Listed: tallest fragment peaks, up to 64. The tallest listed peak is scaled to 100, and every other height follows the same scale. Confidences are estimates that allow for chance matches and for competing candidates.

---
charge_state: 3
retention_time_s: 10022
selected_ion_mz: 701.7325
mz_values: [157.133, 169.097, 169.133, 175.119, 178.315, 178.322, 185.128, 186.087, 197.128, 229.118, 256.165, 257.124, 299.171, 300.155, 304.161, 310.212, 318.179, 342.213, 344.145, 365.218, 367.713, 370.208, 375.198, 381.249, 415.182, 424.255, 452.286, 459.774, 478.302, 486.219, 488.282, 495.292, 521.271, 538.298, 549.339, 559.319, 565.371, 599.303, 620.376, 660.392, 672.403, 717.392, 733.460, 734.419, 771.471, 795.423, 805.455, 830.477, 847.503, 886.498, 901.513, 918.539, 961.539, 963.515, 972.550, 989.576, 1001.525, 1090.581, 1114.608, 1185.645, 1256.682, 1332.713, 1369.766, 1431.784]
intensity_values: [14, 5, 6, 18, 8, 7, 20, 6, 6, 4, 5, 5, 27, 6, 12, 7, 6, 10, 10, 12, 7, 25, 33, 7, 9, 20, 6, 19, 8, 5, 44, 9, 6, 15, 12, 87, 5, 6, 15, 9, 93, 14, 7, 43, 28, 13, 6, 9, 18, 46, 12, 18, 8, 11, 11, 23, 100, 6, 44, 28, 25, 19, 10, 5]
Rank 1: LANAPAPVLAALDDVLAIAER
Reliability: confident
PTMs: none; Chemical formula: C94H159N25O29; Precursor error: +1.0 ppm; Matched intensity: 86%; Cleavages seen: 17 of 20; Observed mass: 2102.176 Da; Order not shown by the fragments: L1-A2, P5-A6, P7-V8
Fragment ions:
- 157.133: a2
- 169.097: int(AP)
- 169.133: int(PV-28)
- 175.119: y1
- 185.128: b2
- 186.087: int(AN)
- 197.128: int(PV)
- 229.118: int(LD)
- 256.165: int(LAA)
- 257.124: int(ANA)
- 299.171: b3
- 300.155: int(ALD)
- 304.161: y2
- 310.212: int(PVL)
- 342.213: a4
- 344.145: int(LDD)
- 365.218: int(PAPV)
- 370.208: b4
- 375.198: y3
- 381.249: int(APVL)
- 415.182: int(ALDD)
- 452.286: int(PVLAA)
- 478.302: int(PAPVL)
- 488.282: y4
- 521.271: b6-17
- 538.298: b6
- 549.339: int(PAPVLA)
- 559.319: y5
- 565.371: int(PVLAAL)
- 672.403: y6
- 717.392: b8-17
- 734.419: b8
- 771.471: y7
- 830.477: b9-17
- 847.503: b9
- 886.498: y8
- 901.513: b10-17
- 918.539: b10
- 972.550: b11-17
- 989.576: b11
- 1001.525: y9
- 1114.608: y10
- 1185.645: y11
- 1256.682: y12
- 1332.713: b14
- 1369.766: y13
- 1431.784: b15

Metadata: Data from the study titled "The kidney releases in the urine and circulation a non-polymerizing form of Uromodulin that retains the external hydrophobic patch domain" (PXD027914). Digest: trypsin. Precursors were fragmented using HCD.